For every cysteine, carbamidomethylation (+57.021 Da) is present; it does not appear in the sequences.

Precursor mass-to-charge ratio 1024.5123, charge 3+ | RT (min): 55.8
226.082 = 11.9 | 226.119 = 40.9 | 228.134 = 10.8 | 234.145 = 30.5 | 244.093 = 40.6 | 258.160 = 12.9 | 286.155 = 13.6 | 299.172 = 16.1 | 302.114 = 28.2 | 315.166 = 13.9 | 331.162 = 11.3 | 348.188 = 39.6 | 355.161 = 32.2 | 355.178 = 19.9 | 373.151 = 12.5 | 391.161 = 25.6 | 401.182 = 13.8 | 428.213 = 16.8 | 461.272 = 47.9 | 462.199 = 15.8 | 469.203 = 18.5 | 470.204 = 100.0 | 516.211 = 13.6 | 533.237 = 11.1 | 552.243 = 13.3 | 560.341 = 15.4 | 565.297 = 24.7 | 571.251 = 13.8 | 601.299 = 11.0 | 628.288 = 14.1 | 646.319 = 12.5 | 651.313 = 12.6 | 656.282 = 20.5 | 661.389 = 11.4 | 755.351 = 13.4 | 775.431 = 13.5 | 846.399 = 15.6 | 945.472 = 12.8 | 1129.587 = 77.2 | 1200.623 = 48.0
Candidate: AINEFAAEVATPAWDWVAPQENTVLNSK
Posterior probability: 90%
Also possible: none
Elemental formula: C139H207N35O44 | Calculated mass: 3070.5036 Da | Precursor error: +3.7 ppm | Backbone bonds with an ion: 13 of 27 | Taxon: Vibrio anguillarum
Explained peaks: 470.204 is PAWD internal; 1129.587 is y10; 1200.623 is y11; 461.272 is y4; 226.119 is PQ internal; 244.093 is NE internal; 348.188 is y3; 355.161 is PQE internal; 234.145 is y2; 302.114 is WD internal; 391.161 is NEF internal; 565.297 is y10++; 656.282 is PAWDW internal; 355.178 is PAW internal; 469.203 is PQEN internal; 428.213 is b4; 299.172 is b3; 462.199 is NEFA internal; 846.399 is b8; 560.341 is y5; 315.166 is NTV internal; 401.182 is DWV internal; 286.155 is WV internal; 775.431 is y7; 755.351 is PAWDWV internal; 258.160 is WV-CO internal; 945.472 is b9; 646.319 is b6; 373.151 is AWD internal; 226.082 is NE-H2O internal; 661.389 is y6; 331.162 is y3-NH3; 228.134 is IN internal

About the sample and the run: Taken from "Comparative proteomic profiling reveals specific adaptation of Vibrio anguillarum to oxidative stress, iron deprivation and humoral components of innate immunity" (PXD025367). Source organism: Vibrio anguillarum. Protease used: trypsin. Fragmentation: HCD; instrument: Q Exactive.